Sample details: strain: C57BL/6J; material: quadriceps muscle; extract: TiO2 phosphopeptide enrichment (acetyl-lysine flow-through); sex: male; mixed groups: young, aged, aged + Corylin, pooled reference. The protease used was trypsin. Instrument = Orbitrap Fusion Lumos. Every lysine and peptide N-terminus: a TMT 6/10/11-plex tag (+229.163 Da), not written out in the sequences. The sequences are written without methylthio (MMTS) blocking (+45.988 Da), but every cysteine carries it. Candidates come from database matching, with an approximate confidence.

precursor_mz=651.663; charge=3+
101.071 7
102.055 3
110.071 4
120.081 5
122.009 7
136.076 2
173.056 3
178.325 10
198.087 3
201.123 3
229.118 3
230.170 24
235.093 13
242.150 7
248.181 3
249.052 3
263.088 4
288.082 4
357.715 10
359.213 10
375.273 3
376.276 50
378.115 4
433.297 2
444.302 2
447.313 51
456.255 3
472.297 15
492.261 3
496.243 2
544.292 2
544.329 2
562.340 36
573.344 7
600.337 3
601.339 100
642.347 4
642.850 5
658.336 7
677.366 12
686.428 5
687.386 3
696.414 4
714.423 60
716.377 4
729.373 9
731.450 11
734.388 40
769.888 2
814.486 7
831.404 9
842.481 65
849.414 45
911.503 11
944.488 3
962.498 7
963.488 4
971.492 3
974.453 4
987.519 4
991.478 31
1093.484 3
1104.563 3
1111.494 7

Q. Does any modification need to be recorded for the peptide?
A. No, nothing to report.

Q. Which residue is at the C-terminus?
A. Lysine (K).

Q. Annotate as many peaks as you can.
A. y1 = 376.276, y2 = 447.313, y3 = 562.340, y4 = 677.366, y5 = 734.388, y6 = 849.414, y7 = 962.498, y8 = 1111.494, b1 = 359.213, b2 = 472.297, b3 = 601.339, b4 = 714.423, b5 = 842.481, b6 = 991.478, b7 = 1104.563, y3-H2O = 544.329, y5-H2O = 716.377, y6-H2O = 831.404, y7-H2O = 944.488, y8-H2O = 1093.484, b4-H2O = 696.414, b6-NH3 = 974.453, a2 = 444.302, a3 = 573.344, a4 = 686.428, a5 = 814.486, a6 = 963.488, int DG = 173.056, int LD-CO = 201.123, int LD = 229.118, int CL-CO = 235.093, int LQ = 242.150, int CL = 263.088, int DGD = 288.082, int CLD = 378.115, imm. Q = 101.071, imm. E = 102.055, intact tag = 230.170

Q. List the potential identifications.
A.
- ELELQCLDGDDAK | 99%

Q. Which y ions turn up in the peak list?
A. y1, y2, y3, y4, y5, y6, y7 and y8.